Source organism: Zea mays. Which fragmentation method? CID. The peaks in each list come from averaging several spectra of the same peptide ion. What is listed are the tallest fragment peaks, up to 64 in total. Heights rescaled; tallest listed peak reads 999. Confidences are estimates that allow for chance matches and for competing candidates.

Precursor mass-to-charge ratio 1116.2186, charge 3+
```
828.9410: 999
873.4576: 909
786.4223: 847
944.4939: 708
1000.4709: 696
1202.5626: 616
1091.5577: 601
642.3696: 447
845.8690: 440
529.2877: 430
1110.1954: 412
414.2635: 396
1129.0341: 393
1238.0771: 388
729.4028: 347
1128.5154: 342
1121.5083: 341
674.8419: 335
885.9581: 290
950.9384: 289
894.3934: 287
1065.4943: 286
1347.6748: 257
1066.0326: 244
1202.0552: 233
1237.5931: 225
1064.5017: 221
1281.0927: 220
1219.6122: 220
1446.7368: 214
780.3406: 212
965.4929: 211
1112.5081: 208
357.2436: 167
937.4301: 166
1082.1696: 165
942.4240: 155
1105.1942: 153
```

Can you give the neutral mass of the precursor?
Mass (neutral) 3345.634 Da, computed as (m/z − 1.00728) × 3.

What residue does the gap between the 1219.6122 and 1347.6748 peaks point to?
For a gap of 128.0626, the match is glutamine (Q), with residue mass 128.0586.

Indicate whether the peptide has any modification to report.
No, none to report.

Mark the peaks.
357.2436	y_3
414.2635	y_4
529.2877	y_5
642.3696	y_6
729.4028	y_7
786.4223	y_8
828.9410	y_16^2
845.8690	b_15^2
873.4576	y_9
885.9581	y_17^2
894.3934	b_16^2
942.4240	b_17-NH3^2
944.4939	y_10
950.9384	b_17^2
1000.4709	b_18^2
1064.5017	b_19^2
1066.0326	y_21^2
1091.5577	y_11
1110.1954	p-H2O^3
1128.5154	b_20^2
1129.0341	b_20^2 isotope
1202.0552	b_21^2
1202.5626	b_21^2 isotope
1219.6122	y_12
1237.5931	b_22^2
1238.0771	b_22^2 isotope
1281.0927	b_23^2
1347.6748	y_13
1446.7368	y_14

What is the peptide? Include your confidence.
VVWEGMTHEFTTSANPIVQQFASGSLDGPIK
Assignment confidence: 0.99